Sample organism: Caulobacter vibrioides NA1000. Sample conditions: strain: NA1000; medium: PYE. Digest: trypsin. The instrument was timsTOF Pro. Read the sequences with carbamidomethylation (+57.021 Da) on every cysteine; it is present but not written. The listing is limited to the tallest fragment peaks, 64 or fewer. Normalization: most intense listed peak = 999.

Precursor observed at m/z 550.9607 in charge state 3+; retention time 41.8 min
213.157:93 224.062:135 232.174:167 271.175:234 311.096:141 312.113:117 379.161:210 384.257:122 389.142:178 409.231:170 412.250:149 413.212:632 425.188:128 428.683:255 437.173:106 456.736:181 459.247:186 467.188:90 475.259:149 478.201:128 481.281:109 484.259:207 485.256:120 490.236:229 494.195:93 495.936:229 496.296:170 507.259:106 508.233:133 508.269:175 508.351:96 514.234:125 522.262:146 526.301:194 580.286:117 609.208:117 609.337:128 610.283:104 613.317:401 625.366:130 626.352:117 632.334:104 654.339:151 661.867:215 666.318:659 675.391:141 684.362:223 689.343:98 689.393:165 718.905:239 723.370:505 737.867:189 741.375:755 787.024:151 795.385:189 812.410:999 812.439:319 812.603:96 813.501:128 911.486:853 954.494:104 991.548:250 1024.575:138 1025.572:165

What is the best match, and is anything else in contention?
1) DVNANLLVAGAFGHPR: almost certain

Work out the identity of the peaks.
312.11 is b3-NH3; 409.23 is y3; 413.21 is int(NANL); 514.23 is b5; 610.28 is b6-NH3; 613.32 is y5; 626.35 is y12^2; 661.87 is y13^2; 684.36 is y6; 718.91 is y14^2; 723.37 is b7-NH3; 741.38 is y7; 795.39 is y8-NH3; 812.41 is y8; 911.49 is y9; 1024.58 is y10; 1025.57 is y10 13C